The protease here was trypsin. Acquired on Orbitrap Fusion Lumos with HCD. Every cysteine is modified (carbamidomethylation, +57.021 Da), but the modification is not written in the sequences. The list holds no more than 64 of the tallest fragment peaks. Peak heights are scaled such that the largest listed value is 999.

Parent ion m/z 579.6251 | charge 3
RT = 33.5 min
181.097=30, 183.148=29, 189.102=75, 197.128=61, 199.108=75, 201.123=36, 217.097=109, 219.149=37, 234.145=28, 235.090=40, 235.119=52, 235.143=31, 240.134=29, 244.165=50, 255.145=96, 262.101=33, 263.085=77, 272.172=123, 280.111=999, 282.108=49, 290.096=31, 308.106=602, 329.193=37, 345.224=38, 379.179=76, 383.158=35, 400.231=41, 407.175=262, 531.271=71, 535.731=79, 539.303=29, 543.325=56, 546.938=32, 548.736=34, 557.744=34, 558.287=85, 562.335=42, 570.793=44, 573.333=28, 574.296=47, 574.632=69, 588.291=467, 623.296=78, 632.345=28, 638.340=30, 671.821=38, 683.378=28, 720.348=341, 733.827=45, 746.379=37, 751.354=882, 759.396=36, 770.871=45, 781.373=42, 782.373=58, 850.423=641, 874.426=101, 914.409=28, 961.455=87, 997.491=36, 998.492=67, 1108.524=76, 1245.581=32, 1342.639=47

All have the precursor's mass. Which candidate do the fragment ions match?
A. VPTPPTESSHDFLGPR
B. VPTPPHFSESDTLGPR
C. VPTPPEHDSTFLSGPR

(B)

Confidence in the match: 0.99
Assignments: 197.128 = b2, 255.145 = y2-17, 272.172 = y2, 329.193 = y3, 543.325 = y5, 623.296 = y11^2, 671.821 = y12^2, 720.348 = y13^2, 770.871 = y14^2, 874.426 = y8, 961.455 = y9, 1108.524 = y10, 1245.581 = y11, 1342.639 = y12